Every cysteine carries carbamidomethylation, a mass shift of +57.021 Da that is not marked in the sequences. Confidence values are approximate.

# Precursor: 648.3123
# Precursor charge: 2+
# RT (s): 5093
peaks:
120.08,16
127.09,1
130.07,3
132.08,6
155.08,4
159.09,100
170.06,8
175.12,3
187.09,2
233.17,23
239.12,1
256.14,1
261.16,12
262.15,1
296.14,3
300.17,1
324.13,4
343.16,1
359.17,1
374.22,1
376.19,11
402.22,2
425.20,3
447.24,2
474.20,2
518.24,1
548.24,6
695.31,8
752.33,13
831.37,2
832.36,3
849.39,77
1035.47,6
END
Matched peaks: 175.12 (y1); 262.15 (y2); 376.19 (y3); 548.24 (y5); 695.31 (y6); 752.33 (y7); 849.39 (y8); 425.20 (y8++); 1035.47 (y9); 518.24 (y9++); 261.16 (b2); 447.24 (b3); 359.17 (y3-NH3); 474.20 (y4-NH3); 831.37 (y8-H2O); 832.36 (y8-NH3); 233.17 (a2); 127.09 (internal PG-CO); 155.08 (internal PG); 300.17 (internal LW); 120.08 (immonium F); 159.09 (immonium W)
Match: FLWPGFGDNSR
Estimated confidence: 99%
Chemical formula: C61H82N16O16
Monoisotopic mass: 1294.6095 Da
Precursor error: +0.4 ppm
Neutral mass: 1294.610 Da
Residues the ladder does not order: F1-L2, G7-D8

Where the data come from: Biological source: Microbacterium sp. Sample conditions: strain: HG3. Enzyme: trypsin. Source instrument: Q Exactive HF.